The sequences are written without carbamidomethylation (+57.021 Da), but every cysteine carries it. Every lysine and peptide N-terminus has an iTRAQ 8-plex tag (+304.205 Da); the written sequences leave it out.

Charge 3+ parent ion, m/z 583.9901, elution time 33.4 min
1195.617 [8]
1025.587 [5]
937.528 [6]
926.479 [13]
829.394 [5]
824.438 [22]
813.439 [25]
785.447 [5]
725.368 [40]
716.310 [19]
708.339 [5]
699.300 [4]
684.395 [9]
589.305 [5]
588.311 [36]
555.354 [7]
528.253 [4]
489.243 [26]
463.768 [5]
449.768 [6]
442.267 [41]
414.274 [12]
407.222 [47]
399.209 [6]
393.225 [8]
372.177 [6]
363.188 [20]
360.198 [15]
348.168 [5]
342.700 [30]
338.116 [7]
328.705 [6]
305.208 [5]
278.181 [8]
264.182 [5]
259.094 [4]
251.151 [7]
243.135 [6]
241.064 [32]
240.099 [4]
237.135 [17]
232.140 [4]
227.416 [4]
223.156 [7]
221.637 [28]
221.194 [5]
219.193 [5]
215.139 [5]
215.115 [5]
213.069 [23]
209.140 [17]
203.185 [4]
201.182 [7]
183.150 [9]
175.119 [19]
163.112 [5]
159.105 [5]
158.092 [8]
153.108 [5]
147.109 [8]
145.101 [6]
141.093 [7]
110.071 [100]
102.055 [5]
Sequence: HLEEIVHVEQGR
Probability: 0.99
Modifications: only the fixed ones; Monoisotopic mass: 1748.9476 Da; Precursor mass error: +0.5 ppm; Intensity explained: 73%; Protein: AMP deaminase 2 (AMPD2, A0A8C2RHQ9); Location: 496-507; Taxon: Capra hircus; Measured neutral mass: 1748.948 Da; Residues the ladder does not order: none
Peak identities:
m/z 110.071: immonium H
m/z 407.222: b4^2+
m/z 442.267: b1
m/z 725.368: y6
m/z 588.311: y5
m/z 342.700: b3^2+
m/z 221.637: b1^2+
m/z 489.243: y4
m/z 813.439: b4
m/z 824.438: y7
m/z 363.188: y6^2+
m/z 175.119: y1
m/z 209.140: int(VH-28)
m/z 237.135: int(VH)
m/z 360.198: y3
m/z 414.274: a1
m/z 684.395: b3
m/z 278.181: b2^2+
m/z 158.092: y1-17
m/z 1195.617: y10
m/z 555.354: b2
m/z 372.177: int(LEE)
m/z 243.135: int(LE)
m/z 399.209: y10^3+
m/z 937.528: y8
m/z 1025.587: b6
m/z 215.139: int(LE-28)
m/z 785.447: a4
m/z 215.115: y2-17
m/z 708.339: y6-17
m/z 102.055: immonium E
m/z 463.768: b5^2+
m/z 589.305: y10-18^2+
m/z 232.140: y2
m/z 259.094: int(EE)

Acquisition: Source organism: Capra hircus. Sample details: strain: Anhui white goat; material: ovary; itraq mix: prepubertal and pubertal ovaries. The proteins underwent trypsin digestion. Acquisition instrument: Q Exactive HF.